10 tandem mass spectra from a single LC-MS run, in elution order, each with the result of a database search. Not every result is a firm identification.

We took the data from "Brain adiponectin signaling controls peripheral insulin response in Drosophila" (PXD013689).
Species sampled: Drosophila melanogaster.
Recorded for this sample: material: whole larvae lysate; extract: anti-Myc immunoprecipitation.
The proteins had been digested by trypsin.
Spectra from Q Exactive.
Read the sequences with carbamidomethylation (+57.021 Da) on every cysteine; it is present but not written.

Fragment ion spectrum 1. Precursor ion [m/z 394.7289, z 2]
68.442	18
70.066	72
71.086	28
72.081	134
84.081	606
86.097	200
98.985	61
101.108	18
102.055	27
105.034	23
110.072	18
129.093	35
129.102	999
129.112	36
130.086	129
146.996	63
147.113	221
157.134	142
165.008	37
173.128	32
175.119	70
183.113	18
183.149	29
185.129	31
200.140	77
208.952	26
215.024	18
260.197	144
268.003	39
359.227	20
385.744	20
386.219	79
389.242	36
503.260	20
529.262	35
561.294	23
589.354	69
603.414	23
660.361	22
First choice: KAAEELK (confidence 85%)
Explained intensity: 71%; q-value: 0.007; Precursor neutral mass: 787.443 Da
What each peak is:
Imm-K-NH3	84.081
Imm-L/I	86.097
a1	101.108
Imm-E	102.055
y1-H2O	129.102
y1-NH3	130.086
y1	147.113
b2-NH3	183.113
b2	200.140
y2	260.197
p-NH3(2+)	386.219
y3	389.242
b5	529.262
y6	660.361

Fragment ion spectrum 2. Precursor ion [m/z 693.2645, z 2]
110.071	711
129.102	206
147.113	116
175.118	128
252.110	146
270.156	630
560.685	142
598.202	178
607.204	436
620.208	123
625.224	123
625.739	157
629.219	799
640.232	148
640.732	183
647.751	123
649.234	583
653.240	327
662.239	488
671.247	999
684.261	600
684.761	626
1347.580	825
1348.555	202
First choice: unidentified
Precursor neutral mass: 1384.514 Da

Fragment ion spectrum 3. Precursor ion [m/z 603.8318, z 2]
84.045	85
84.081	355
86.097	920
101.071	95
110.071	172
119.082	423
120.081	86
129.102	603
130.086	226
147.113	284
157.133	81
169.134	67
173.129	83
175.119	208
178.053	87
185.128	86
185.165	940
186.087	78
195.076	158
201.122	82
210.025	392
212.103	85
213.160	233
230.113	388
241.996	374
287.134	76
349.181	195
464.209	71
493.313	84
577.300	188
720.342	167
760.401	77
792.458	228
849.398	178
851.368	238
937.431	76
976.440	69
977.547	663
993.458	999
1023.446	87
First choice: TQGQALDKFAK (confidence 60%)
Precursor neutral mass: 1205.649 Da
What each peak is:
Imm-Q-NH3	84.045
Imm-K-NH3	84.081
Imm-L/I	86.097
Imm-Q	101.071
Imm-F	120.081
y1-H2O	129.102
y1-NH3	130.086
y1	147.113
y2-NH3	201.122
b2-H2O	212.103
b2	230.113
b3	287.134
y4	493.313
y7	792.458
y9	977.547

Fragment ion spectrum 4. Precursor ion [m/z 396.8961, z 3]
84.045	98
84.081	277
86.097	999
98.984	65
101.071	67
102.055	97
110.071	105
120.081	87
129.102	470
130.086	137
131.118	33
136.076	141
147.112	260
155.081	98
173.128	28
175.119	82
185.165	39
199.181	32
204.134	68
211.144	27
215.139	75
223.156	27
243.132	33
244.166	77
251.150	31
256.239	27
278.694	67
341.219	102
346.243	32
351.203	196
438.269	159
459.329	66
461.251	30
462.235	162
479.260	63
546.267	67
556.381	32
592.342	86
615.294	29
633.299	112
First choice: YRPESPLAKK (confidence 90%)
Explained intensity: 62%; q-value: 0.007; Species: Drosophila melanogaster; Precursor neutral mass: 1187.666 Da
What each peak is:
Imm-E-H2O	84.045
Imm-K-NH3	84.081
Imm-L/I	86.097
Imm-E	102.055
y1-H2O	129.102
y1-NH3	130.086
Imm-Y	136.076
y1	147.112
internal-PL	211.144
y5(2+)	278.694
y3	346.243
y4	459.329
b4	546.267
y5	556.381
b5	633.299

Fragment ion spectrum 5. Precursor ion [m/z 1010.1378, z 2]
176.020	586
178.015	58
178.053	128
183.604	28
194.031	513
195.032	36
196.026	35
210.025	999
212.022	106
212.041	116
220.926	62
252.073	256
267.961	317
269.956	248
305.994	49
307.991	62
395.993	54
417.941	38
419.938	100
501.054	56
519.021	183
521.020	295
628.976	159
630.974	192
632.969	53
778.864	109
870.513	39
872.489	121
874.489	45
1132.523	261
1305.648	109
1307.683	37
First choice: no peptide assigned
Precursor neutral mass: 2018.261 Da

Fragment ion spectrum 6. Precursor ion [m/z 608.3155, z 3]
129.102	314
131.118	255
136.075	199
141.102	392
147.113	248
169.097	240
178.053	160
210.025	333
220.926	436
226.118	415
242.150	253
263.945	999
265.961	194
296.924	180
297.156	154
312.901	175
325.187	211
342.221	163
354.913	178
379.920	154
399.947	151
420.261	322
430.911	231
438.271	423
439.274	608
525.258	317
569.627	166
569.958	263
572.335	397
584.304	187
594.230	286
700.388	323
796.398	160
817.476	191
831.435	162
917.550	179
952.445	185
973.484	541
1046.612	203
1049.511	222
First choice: no reliable match
Precursor neutral mass: 1821.925 Da

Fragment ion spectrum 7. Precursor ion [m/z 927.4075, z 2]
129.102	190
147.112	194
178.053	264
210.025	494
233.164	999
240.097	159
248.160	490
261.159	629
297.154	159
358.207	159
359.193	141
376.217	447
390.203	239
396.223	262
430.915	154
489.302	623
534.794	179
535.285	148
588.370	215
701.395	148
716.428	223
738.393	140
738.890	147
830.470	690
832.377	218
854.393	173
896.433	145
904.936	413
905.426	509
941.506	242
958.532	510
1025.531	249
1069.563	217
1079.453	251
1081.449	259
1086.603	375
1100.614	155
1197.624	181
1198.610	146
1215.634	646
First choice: no reliable match
Precursor neutral mass: 1852.800 Da

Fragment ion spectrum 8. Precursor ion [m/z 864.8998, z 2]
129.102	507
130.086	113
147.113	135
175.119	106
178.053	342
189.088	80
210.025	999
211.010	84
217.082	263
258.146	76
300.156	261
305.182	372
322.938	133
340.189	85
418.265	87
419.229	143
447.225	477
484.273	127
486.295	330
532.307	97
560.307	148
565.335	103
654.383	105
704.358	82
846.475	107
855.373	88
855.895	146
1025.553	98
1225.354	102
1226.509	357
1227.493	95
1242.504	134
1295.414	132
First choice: unidentified
Precursor neutral mass: 1727.785 Da

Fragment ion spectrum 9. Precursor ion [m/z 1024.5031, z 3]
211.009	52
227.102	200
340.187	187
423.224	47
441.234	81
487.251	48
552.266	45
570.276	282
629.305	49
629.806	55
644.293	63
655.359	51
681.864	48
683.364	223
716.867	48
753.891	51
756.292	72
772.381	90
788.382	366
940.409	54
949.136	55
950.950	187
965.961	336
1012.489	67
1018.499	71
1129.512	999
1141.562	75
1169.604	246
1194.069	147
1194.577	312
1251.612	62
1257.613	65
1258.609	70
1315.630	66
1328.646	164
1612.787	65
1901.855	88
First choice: unknown
Precursor neutral mass: 3070.487 Da

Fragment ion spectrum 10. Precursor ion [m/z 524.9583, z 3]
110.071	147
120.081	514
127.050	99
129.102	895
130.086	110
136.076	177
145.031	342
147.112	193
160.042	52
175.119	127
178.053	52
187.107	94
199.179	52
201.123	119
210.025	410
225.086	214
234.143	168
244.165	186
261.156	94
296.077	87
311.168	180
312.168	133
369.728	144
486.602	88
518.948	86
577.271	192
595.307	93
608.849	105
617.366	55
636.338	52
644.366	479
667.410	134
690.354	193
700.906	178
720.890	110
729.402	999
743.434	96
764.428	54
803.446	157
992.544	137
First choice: GDLAEVRDKLLESK (confidence 90%)
Explained intensity: 28%; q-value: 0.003; Species: Drosophila melanogaster; Precursor neutral mass: 1571.853 Da
What each peak is:
y1-H2O	129.102
y1-NH3	130.086
y1	147.112
y2	234.143
p-H2O(3+)	518.948
y10(2+)	608.849
y11(2+)	644.366
y12(2+)	700.906